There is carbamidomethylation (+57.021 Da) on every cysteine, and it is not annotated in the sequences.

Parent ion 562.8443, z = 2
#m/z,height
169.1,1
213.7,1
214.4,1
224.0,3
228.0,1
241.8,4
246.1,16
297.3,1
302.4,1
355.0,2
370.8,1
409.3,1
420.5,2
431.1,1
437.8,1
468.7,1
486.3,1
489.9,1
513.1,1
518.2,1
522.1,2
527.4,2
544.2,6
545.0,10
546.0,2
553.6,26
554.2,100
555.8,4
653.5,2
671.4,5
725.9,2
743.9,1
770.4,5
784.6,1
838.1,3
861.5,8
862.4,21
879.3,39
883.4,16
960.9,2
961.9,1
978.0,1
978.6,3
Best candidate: QILVGRPDVK
Match confidence: 95%
Runners-up: -
Elemental formula: C50H89N15O14
Mass error: +2.4 ppm
Bond coverage: 4 of 9
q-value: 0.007
Observed mass: 1123.674 Da
Fragment ions: 554.2 p-H2O++, 879.3 b8, 862.4 b8-NH3, 883.4 y8, 246.1 y2, 861.5 b8-H2O, 770.4 y7, 671.4 y6, 224.0 b2-H2O

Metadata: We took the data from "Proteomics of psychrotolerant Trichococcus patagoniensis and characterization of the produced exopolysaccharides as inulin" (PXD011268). Source organism: Trichococcus patagoniensis. Recorded for this sample: strain: DSM 18806T; material: cells; treatment: growth at 0 °C; extract: French press lysate, in-gel tryptic digest; fraction: gel slice a. Cleaved with trypsin. For these measurements the instrument was LTQ Orbitrap and fragmentation was done by CID. The fragment scans are low resolution (about ±0.5 m/z).